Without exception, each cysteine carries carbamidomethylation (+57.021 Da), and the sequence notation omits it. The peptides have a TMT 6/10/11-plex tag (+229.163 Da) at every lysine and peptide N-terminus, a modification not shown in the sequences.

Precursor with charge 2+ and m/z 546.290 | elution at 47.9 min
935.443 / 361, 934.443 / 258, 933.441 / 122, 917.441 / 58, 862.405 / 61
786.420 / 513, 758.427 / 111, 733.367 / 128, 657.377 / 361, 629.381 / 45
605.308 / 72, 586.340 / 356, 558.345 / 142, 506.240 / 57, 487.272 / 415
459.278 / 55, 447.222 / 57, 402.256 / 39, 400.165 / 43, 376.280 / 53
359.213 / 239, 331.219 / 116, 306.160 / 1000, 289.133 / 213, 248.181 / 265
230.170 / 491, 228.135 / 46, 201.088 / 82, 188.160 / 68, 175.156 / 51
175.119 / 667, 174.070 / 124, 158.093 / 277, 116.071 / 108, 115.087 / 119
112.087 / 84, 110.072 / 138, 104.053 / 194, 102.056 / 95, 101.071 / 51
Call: EQVAEMR
Estimated confidence: confident
Modifications: only the fixed ones
Formula: C42[13C]4H79N12[15N]O15S
Calculated monoisotopic mass: 1090.5644 Da
Intensity explained: 75%
Bond coverage: 6 of 6
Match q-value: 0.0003
From protein: Apolipoprotein E (NOP53, A0ABI7Y5R7)
Residues: 454-460
Observed mass: 1090.565 Da
Stretches of unproven order: none
Marked peaks: 101.07: imm. Q; 102.06: imm. E; 104.05: imm. M; 112.09: imm. R-NH3; 158.09: y1-NH3; 175.12: y1; 201.09: int AE; 228.14: int QV; 230.17: cleaved tag; 289.13: y2-NH3; 306.16: y2; 331.22: a1; 359.21: b1; 459.28: a2; 487.27: b2; 506.24: y4; 558.35: a3; 586.34: b3; 605.31: y5; 629.38: a4; 657.38: b4; 733.37: y6; 758.43: a5; 786.42: b5

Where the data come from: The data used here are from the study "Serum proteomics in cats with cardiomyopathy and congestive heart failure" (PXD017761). Material from Felis catus was analysed. Digestion of the proteins employed trypsin. The measurements were made on Q Exactive.